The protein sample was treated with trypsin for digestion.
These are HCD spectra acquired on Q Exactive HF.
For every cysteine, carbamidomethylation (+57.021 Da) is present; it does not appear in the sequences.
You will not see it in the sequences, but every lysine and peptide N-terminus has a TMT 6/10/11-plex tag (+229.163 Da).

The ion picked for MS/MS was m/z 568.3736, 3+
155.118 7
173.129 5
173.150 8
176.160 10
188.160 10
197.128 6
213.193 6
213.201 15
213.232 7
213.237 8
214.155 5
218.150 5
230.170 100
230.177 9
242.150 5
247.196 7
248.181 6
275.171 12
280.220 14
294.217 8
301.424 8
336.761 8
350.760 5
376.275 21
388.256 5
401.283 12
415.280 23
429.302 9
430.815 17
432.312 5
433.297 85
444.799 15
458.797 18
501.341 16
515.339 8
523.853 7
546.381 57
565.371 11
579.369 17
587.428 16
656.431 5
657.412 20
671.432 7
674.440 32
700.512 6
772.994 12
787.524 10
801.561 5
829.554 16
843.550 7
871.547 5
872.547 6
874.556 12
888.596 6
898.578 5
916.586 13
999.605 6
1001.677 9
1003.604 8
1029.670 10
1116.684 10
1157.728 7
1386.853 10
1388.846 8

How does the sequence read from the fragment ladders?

The precursor at m/z 568.3736 with charge 3+ has a neutral mass of 1702.099 Da.

y ions in order from the C-terminus, measured from water plus a proton (19.018):
y1 376.275: +357.257 = K(+229.16)
y2 433.297: +57.022 = G
y3 546.381: +113.084 = L/I
y4 674.440: +128.059 = Q
y5 787.524: +113.084 = L/I
y6 874.556: +87.032 = S
y7 1003.604: +129.048 = E
y8 1116.684: +113.080 = L/I
Gap from the last y ion to MH+: 586.42 = K(+229.16) with the terminal +229.16

b series, N-terminal end first, starting from the mass of a proton (1.007):
b1 587.428: +586.421 = K(+229.16) with the terminal +229.16
b2 700.512: +113.084 = L/I
b3 829.554: +129.042 = E
b4 916.586: +87.032 = S
b5 1029.670: +113.084 = L/I
b6 1157.728: +128.058 = Q
End of the b ladder to MH+ - H2O: 527.37 = a stretch of undetermined residues

Spectrum assigned to KIESLQLGK (calc. 1702.096 Da). The mass differences alone cannot distinguish L from I.

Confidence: almost certain, 99%
Peak identities:
376.275 y_1+
433.297 y_2+
546.381 y_3+
674.440 y_4+
787.524 y_5+
874.556 y_6+
1003.604 y_7+
1116.684 y_8+
587.428 b_1+
294.217 b_1++
700.512 b_2+
350.760 b_2++
829.554 b_3+
415.280 b_3++
916.586 b_4+
458.797 b_4++
1029.670 b_5+
515.339 b_5++
1157.728 b_6+
579.369 b_6++
656.431 y_4-H2O+
657.412 y_4-NH3+
898.578 b_4-H2O+
801.561 a_3+
888.596 a_4+
1001.677 a_5+
214.155 int(LQ-CO)
242.150 int(LQ)
230.170 cleaved tag